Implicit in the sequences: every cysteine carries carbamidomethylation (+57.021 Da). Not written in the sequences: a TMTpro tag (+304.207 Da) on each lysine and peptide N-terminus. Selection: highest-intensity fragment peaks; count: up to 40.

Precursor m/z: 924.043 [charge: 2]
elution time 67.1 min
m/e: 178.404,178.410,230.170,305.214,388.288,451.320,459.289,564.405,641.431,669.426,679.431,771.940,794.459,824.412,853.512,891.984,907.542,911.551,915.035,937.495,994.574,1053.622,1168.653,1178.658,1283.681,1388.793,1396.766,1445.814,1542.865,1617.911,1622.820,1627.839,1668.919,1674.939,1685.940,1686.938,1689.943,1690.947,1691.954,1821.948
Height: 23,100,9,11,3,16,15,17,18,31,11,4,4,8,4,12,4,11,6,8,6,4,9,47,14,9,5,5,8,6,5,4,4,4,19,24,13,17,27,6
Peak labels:
  451.320 y1 +K
  564.405 y2 +L
  679.431 y3 +D
  794.459 y4 +D
  907.542 y5 +L
  994.574 y6 +S
  1178.658 y8 +PS
  1388.793 y10 +PL
  1445.814 y11 +G
  459.289 b2 +PG
  669.426 b4 +PL
  853.512 b6 +PS
  1053.622 b8 +SL
  1168.653 b9 +D
  1283.681 b10 +D
  1396.766 b11 +L
  641.431 a4
  915.035 parent-H2O(2+)
  305.214 cleaved tag
Putative IDs:
#1 PGPLPSSLDDLK 0.99
Chemical formula: C71[13C]14H141N15[15N]4O25
Calculated monoisotopic mass: 1846.0697 Da
Backbone bonds with an ion: 9 of 11
Species: Homo sapiens
Measured neutral mass: 1846.071 Da

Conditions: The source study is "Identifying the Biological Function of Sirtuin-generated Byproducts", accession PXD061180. The sample was sourced from Homo sapiens. Experimental condition: strain: HCT116; material: cell lysate; extract: soluble fraction after 48-58 °C heat gradient; multiplexed treatments: water control, O-acetyl-ADP-ribose, ADP-ribose, nicotinamide, NAD, AMP (1 mM each). Protease for the digest: trypsin. Which instrument and fragmentation? Orbitrap Fusion Lumos and HCD.